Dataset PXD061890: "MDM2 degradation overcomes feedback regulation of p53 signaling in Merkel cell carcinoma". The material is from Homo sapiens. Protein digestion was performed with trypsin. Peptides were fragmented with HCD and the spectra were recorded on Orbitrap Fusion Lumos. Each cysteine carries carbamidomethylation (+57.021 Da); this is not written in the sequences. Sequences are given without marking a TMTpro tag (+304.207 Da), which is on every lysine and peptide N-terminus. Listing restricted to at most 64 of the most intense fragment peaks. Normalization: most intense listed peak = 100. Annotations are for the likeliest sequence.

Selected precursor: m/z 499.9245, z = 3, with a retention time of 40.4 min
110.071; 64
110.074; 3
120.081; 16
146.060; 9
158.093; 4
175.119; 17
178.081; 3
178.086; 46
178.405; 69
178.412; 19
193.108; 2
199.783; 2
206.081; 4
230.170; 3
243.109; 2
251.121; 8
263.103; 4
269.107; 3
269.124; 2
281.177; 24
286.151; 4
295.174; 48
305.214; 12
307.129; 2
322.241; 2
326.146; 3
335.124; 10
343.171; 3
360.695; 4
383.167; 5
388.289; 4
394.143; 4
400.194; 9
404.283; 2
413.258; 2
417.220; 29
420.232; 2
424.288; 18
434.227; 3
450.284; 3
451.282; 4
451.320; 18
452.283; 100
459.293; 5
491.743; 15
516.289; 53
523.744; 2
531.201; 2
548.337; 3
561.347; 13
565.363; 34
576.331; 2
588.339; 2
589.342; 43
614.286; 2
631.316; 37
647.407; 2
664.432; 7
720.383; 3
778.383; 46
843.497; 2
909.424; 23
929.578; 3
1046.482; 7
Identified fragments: 175.119 = y1 +R; 417.220 = y4 +GGQ; 516.289 = y5 +V; 631.316 = y6 +D; 778.383 = y7 +F; 909.424 = y8 +M; 1046.482 = y9 +H; 523.744 = y9²⁺; 452.283 = b1 +F; 589.342 = b2 +H; 295.174 = b2²⁺; 720.383 = b3 +M; 360.695 = b3²⁺; 434.227 = b4²⁺ +F; 491.743 = b5²⁺ +D; 158.093 = y1-NH3; 286.151 = y2-NH3; 343.171 = y3-NH3; 400.194 = y4-NH3; 614.286 = y6-NH3; 424.288 = a1; 561.347 = a2; 243.109 = int. GGQ; 263.103 = int. FD; 269.107 = int. HM; 394.143 = int. MFD; 531.201 = int. HMFD; 110.071 = Imm-H; 120.081 = Imm-F; 305.214 = intact tag
Ranked matches:
1. FHMFDVGGQR (prob. 0.99)
Observed mass: 1496.752 Da; Peptide ends: one end was not made by the enzyme; Order not fixed by the main ion series: G7-Q9